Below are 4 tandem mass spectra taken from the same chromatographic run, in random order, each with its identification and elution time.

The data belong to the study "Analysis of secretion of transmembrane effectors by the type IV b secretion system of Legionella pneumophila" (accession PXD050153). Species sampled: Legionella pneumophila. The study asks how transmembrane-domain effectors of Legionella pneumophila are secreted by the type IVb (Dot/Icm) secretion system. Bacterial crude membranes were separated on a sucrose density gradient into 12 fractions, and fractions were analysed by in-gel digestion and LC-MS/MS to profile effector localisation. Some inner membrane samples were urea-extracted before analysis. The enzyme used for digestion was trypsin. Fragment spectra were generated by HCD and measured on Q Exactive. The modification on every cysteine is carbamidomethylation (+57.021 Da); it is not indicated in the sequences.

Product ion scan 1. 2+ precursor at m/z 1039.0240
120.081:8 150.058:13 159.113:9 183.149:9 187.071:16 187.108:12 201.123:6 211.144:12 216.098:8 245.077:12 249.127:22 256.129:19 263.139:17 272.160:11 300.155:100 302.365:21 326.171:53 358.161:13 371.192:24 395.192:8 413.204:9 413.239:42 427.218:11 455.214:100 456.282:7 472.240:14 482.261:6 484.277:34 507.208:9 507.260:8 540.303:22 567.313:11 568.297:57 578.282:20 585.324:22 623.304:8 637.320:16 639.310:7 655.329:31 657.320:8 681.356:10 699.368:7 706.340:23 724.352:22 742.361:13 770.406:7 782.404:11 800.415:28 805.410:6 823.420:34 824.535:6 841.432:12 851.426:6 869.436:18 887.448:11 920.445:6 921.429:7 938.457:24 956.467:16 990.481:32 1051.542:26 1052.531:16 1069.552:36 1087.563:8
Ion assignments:
b3: 300.155
int(PLDE): 455.214
int(PLDEI): 568.297
int(PLD): 326.171
b4: 413.239
b11-H2O: 1069.552
b5: 484.277
y9: 990.481
int(PLDEIS): 655.329
b8: 800.415
y2: 249.127
b6: 585.324
b9-H2O: 869.436
b10-H2O: 956.467
b2: 187.071
int(LDE): 358.161
y1: 150.058
a3: 272.160
b6-H2O: 567.313
b9: 887.448
b8-H2O: 782.404
b7-H2O: 681.356
b11: 1087.563
b7: 699.368
a5: 456.282
Candidate: DAIIATNTSSIPLDEISSVM (prob. 0.99)
Recorded at 50.3 min

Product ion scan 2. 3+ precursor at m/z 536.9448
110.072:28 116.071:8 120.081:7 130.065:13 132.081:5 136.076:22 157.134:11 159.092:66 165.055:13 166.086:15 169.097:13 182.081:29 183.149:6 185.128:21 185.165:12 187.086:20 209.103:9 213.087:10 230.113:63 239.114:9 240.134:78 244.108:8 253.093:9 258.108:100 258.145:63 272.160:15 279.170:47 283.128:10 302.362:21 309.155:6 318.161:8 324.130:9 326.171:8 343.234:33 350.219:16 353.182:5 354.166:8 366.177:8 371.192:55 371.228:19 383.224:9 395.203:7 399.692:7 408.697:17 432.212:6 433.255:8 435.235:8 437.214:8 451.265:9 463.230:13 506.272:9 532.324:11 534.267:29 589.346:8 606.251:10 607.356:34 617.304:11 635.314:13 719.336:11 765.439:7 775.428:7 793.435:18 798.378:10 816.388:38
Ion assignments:
int(TVG-H2O): 240.134
W immonium: 159.092
int(TVG): 258.145
y7: 816.388
b6: 607.356
y1: 182.081
int(PLDHA): 534.267
H immonium: 110.072
Y immonium: 136.076
b7: 793.435
y7++: 408.697
b3: 350.219
int(PLDHAT): 635.314
int(PLDH): 463.230
a2: 185.165
y6: 719.336
b5-H2O: 532.324
y7-H2O: 798.378
y2: 283.128
y5: 606.251
b4: 451.265
int(DHA): 324.130
int(LDHA): 437.214
y3: 354.166
int(LDH): 366.177
b4-H2O: 433.255
int(PLD): 326.171
b6-H2O: 589.346
a7: 765.439
b7-H2O: 775.428
int(HTVG): 395.203
y7-H2O++: 399.692
Candidate: VIHTVGWPLDHATY (prob. 0.99)
Recorded at 32.9 min

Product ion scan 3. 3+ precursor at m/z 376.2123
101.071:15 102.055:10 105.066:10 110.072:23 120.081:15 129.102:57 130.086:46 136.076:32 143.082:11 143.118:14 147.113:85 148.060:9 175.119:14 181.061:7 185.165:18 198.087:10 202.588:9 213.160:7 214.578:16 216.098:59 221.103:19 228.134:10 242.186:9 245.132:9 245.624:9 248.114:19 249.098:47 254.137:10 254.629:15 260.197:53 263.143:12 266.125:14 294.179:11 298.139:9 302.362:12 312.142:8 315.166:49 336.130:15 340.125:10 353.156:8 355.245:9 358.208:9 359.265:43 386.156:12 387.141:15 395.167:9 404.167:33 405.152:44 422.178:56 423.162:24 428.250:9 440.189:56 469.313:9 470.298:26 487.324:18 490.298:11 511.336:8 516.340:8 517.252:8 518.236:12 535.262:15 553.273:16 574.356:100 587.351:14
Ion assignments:
y5: 574.356
y1: 147.113
int(SQ): 216.098
y1-H2O: 129.102
b4-H2O: 422.178
b4: 440.189
y2: 260.197
int(SQV): 315.166
b2-NH3: 249.098
y1-NH3: 130.086
y3: 359.265
y4-NH3: 470.298
b4-NH3: 423.162
H immonium: 110.072
b2-H2O: 248.114
y4: 487.324
int(VI-CO): 185.165
b5: 553.273
a1: 101.071
b5-H2O: 535.262
b3-NH3: 336.130
b2: 266.125
int(SQ-H2O): 198.087
int(QV): 228.134
int(ISQV): 428.250
y2-H2O: 242.186
y4-H2O: 469.313
b6-NH3++: 312.142
b3: 353.156
int(VI): 213.160
Candidate: QHSSISQVIK (prob. 0.99)
Recorded at 13.6 min

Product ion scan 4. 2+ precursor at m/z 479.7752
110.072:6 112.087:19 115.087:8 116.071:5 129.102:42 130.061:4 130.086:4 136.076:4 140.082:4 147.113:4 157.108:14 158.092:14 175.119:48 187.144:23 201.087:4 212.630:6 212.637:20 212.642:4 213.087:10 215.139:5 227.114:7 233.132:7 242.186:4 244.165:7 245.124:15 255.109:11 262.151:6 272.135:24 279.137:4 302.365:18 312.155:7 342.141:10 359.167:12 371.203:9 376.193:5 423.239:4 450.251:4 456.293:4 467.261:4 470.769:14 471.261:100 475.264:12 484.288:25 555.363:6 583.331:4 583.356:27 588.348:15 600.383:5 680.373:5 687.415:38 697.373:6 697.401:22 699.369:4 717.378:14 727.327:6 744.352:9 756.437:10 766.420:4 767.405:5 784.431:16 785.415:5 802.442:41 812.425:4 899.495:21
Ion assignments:
prec-NH3++: 471.261
y1: 175.119
y7: 802.442
y6: 687.415
b5: 583.356
b4: 484.288
b2: 272.135
b6: 697.401
R-NH3 immonium: 112.087
b7: 784.431
y5: 588.348
y2-NH3: 245.124
y1-H2O: 157.108
y1-NH3: 158.092
prec-H2O++: 470.769
y4: 475.264
y3-NH3: 359.167
b2-NH3: 255.109
a7: 756.437
b3: 371.203
y2: 262.151
a5: 555.363
b6-NH3: 680.373
y3: 376.193
b7-NH3: 767.405
y7-NH3: 785.415
a4: 456.293
b4-NH3: 467.261
b7-H2O: 766.420
Candidate: RDVIVNSR (prob. 0.99)
Recorded at 9.1 min